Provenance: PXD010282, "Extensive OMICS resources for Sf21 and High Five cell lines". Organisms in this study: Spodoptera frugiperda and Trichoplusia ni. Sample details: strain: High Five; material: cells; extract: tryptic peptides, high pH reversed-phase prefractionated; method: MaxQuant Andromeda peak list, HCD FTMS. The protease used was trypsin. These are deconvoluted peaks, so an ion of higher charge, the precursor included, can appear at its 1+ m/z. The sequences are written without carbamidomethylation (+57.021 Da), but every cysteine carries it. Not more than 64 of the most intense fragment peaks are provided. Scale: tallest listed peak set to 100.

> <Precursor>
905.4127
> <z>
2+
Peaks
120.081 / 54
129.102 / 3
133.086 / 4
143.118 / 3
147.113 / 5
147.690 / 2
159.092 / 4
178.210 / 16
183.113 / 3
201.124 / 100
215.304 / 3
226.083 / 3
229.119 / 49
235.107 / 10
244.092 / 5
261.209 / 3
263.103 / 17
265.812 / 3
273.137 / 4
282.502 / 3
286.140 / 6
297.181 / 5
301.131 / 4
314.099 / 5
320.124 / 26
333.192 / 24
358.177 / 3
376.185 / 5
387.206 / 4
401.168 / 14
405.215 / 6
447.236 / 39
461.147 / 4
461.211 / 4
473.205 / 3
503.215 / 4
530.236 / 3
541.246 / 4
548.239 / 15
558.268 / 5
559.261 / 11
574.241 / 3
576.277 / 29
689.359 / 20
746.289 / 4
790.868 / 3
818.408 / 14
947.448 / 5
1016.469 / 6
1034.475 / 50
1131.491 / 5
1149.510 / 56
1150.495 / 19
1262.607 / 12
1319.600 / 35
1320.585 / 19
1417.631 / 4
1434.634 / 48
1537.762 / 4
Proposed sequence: DLFDGLDSEELENWK
Estimated probability: 99%
Calculated mass: 1808.8105 Da | Error: +0.2 ppm | Intensity explained: 84% | Backbone bonds with an ion: 13 of 14 | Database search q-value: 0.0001 | Protein match: leucine--tRNA ligase (LOC113496341, A0A7E5VSN7) | Organism: Trichoplusia ni | Order taken from the database: D1-L2
Fragment matches: immonium F = 120.081; y1-H2O = 129.102; y1 = 147.113; immonium W = 159.092; a2 = 201.124; int(EN-H2O) = 226.083; b2 = 229.119; int(FD-CO) = 235.107; int(EN) = 244.092; int(FD) = 263.103; int(NW-CO) = 273.137; int(DGL) = 286.140; int(NW) = 301.131; int(FDG) = 320.124; y2 = 333.192; b3-H2O = 358.177; b3 = 376.185; int(DGLD) = 401.168; y3 = 447.236; b4-H2O = 473.205; b5 = 548.239; y4-H2O = 558.268; y4-NH3 = 559.261; y4 = 576.277; y5 = 689.359; y6 = 818.408; y7 = 947.448; y8-H2O = 1016.469; y8 = 1034.475; y9-H2O = 1131.491; y9 = 1149.510; y10 = 1262.607; y11 = 1319.600; y12-NH3 = 1417.631; y12 = 1434.634